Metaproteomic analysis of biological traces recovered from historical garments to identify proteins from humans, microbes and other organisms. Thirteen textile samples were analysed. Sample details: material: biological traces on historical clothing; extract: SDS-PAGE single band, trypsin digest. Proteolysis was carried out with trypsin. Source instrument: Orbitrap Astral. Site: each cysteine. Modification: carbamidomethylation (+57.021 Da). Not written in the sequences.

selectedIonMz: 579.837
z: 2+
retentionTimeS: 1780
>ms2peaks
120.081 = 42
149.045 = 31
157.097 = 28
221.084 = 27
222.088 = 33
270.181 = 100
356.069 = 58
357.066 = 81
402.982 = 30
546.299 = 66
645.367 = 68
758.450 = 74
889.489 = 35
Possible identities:
1. GVLMLVSLNGR: 70%
2. GVLMLVSINGR: 30%
These differ only by I and L, which have the same mass.
Measured neutral mass: 1157.659 Da
Peak assignments under the best match:
546.299,y5
645.367,y6
758.450,y7
889.489,y8
157.097,b2
270.181,b3